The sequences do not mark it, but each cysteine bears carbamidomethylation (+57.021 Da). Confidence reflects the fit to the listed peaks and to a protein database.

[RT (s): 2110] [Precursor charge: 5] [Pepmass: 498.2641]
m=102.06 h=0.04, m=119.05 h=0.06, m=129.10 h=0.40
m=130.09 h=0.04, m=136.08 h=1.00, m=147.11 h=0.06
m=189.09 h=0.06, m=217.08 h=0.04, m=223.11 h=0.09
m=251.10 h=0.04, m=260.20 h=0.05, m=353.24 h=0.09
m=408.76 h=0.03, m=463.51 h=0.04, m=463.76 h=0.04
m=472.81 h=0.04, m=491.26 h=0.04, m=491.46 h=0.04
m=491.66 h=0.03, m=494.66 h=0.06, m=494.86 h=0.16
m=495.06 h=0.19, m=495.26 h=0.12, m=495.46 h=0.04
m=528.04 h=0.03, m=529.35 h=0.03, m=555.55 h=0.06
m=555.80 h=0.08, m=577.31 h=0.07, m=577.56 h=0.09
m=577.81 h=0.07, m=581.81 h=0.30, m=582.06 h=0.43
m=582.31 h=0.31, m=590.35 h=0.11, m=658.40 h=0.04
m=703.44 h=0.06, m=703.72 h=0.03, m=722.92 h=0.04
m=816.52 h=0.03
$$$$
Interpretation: YSEKEDKYEEEIKLLSDKLK - 0.99
PTMs: none; Chemical formula: C111H179N25O39; Precursor error: +2.0 ppm; Cleavages seen: 10 of 19; Protein match: Tropomyosin alpha-4 chain (TPM4, P67936); Residues: 178-197; Species: Homo sapiens; Order not shown by the fragments: Y1-S2, E3-Y8, S16-K18
Fragment assignments: 102.06 (Imm-E), 129.10 (y1-H2O), 130.09 (y1-NH3), 136.08 (Imm-Y), 147.11 (y1), 189.09 (internal SE-CO), 217.08 (internal SE), 223.11 (a2), 251.10 (b2), 260.20 (y2), 353.24 (y9³⁺), 408.76 (y7²⁺), 472.81 (y8²⁺), 494.66 (parent-H2O⁵⁺), 494.86 (parent-NH3⁵⁺), 495.06 (parent-NH3⁵⁺ 13C), 495.26 (parent-NH3⁵⁺ 13C2), 495.46 (parent-NH3⁵⁺ 13C3), 529.35 (y9²⁺), 590.35 (y5), 658.40 (y11²⁺), 703.44 (y6), 722.92 (y12²⁺), 816.52 (y7)

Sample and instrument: Sampled organism(s): Homo sapiens. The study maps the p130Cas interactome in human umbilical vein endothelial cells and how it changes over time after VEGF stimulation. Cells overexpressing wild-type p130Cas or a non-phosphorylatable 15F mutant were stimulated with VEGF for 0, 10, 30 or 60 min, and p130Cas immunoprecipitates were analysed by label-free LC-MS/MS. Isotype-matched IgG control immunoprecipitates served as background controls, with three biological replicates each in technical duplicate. Conditions of this sample: strain: HUVEC; material: endothelial cell lysate immunoprecipitate; treatment: untreated; time: 0 min; method: nanoLC-MS/MS Q Exactive, label-free DDA. The peptides come from proteins digested with trypsin. Tandem mass spectra were obtained by HCD.